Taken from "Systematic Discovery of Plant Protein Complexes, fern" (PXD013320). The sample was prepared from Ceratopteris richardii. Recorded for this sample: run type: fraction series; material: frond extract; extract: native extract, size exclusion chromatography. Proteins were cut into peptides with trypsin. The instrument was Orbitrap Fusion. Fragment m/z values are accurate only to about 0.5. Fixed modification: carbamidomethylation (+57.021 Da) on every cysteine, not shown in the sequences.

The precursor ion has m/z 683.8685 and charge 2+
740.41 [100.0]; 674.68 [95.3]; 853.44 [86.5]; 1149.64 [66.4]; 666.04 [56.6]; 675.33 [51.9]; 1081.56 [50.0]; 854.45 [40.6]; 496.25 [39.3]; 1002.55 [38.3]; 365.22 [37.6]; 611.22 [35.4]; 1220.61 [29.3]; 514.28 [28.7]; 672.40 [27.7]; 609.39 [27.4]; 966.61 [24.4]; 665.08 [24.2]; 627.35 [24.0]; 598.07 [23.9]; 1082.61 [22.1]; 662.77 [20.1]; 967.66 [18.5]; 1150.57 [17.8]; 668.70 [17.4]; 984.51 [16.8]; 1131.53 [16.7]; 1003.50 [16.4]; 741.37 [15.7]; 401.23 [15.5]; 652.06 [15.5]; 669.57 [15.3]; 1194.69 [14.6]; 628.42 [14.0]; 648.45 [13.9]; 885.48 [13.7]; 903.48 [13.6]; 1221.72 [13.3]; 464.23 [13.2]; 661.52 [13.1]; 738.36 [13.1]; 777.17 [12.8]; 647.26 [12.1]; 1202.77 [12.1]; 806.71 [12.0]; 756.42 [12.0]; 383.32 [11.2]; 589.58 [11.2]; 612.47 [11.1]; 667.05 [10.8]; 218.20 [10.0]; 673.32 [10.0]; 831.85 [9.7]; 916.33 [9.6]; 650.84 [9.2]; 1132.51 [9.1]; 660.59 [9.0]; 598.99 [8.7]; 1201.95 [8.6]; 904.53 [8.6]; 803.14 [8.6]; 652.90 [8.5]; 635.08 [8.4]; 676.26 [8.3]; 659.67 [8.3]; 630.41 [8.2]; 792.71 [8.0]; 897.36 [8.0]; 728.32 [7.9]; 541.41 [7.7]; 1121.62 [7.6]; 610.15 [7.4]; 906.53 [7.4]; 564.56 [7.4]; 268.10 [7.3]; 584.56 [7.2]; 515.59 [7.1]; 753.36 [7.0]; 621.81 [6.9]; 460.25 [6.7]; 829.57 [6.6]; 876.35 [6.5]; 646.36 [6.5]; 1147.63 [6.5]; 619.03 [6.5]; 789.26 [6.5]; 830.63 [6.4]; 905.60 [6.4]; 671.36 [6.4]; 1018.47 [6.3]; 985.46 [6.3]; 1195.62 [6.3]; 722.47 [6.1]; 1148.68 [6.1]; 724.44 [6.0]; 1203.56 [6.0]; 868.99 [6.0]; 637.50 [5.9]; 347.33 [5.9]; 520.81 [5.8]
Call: ATIDLIEM(ox)VFAK (99%)
Modifications: oxidation on M8
Calculated mass: 1365.7214 Da
Matched intensity: 62%
Bonds covered: 11 of 11
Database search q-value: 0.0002
Measured neutral mass: 1365.722 Da
Order not fixed by the main ion series: none
Peak assignments:
y2	218.20
b3-H2O	268.10
y3	365.22
b4	401.23
y4	464.23
b5-H2O	496.25
b5	514.28
y9 2+	541.41
y10 2+	598.07
b6-H2O	609.39
y5	611.22
b6	627.35
y11 2+	648.45
parent-H2O 2+	674.68
y6-H2O	722.47
b7-H2O	738.36
y6	740.41
y6 13C	741.37
b7	756.42
y7	853.44
y7 13C	854.45
b8-H2O	885.48
b8	903.48
b8 13C	904.53
y8	966.61
y8 13C	967.66
b9-H2O	984.51
b9-H2O 13C	985.46
b9	1002.55
b9 13C	1003.50
y9	1081.56
y9 13C	1082.61
a10	1121.62
b10-H2O	1131.53
b10-H2O 13C	1132.51
b10	1149.64
b10 13C	1150.57
y10	1194.69
y10 13C	1195.62
b11	1220.61
b11 13C	1221.72